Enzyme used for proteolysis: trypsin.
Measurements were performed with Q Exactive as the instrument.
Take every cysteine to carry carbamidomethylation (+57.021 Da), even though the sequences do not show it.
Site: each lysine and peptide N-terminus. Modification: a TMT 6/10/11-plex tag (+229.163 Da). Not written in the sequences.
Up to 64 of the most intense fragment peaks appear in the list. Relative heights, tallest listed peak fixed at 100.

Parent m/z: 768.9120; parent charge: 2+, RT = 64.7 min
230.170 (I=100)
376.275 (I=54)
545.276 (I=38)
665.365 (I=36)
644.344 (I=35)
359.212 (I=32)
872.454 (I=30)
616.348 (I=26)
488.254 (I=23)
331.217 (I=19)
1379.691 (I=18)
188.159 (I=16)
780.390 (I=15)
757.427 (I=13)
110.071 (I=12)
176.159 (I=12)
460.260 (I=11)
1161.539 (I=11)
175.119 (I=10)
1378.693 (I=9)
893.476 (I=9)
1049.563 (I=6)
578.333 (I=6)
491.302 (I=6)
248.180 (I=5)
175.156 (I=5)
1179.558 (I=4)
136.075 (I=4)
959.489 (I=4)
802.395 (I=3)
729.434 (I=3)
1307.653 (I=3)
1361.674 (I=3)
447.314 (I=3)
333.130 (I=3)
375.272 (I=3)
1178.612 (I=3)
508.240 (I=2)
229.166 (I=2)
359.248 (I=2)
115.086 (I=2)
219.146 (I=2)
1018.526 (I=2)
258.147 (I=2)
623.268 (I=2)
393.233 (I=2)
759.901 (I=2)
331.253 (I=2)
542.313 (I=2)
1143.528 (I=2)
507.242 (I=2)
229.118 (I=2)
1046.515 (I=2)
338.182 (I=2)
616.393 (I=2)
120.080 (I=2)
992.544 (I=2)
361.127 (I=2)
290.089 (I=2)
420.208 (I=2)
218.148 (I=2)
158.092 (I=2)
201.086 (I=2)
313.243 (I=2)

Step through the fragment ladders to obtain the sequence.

Since the precursor at m/z 768.9120 has charge 2+, its neutral mass is 1535.809 Da.

y series, read from the C-terminus, beginning at water plus a proton (19.018):
y1 376.275: +357.257 = K(+229.16)
y2 491.302: +115.027 = D
y3 578.333: +87.031 = S
y4 665.365: +87.032 = S
y5 780.390: +115.025 = D
y6 893.476: +113.086 = L/I
y7 992.544: +99.068 = V
y8 1049.563: +57.019 = G
y9 1178.612: +129.049 = E
Whole peptide (MH+) minus the last y ion: 358.20 = E with the terminal +229.16

b series, reading in from the N-terminus, initial value a proton (1.007):
b1 359.212: +358.205 = E with the terminal +229.16
b2 488.254: +129.042 = E
b3 545.276: +57.022 = G
b4 644.344: +99.068 = V
b5 757.427: +113.083 = L/I
b6 872.454: +115.027 = D
b7 959.489: +87.035 = S
b8 1046.515: +87.026 = S
b9 1161.539: +115.024 = D
Interval from the last b ion to the full peptide (MH+ less H2O): 357.27 = K(+229.16)

Calculated mass 1535.808 Da; matched peptide EEGVIDSSDK. Telling L from I takes more than these masses.

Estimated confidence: very strong, 99%
Explained peaks:
376.275 y(1)
491.302 y(2)
578.333 y(3)
665.365 y(4)
780.390 y(5)
893.476 y(6)
992.544 y(7)
1049.563 y(8)
1178.612 y(9)
359.212 b(1)
488.254 b(2)
545.276 b(3)
644.344 b(4)
757.427 b(5)
872.454 b(6)
959.489 b(7)
1046.515 b(8)
1161.539 b(9)
359.248 y(1)-17
1143.528 b(9)-18
331.217 a(1)
460.260 a(2)
616.348 a(4)
729.434 a(5)
1018.526 a(8)
759.901 parent-18(2+)
229.118 internal ID
230.170 intact tag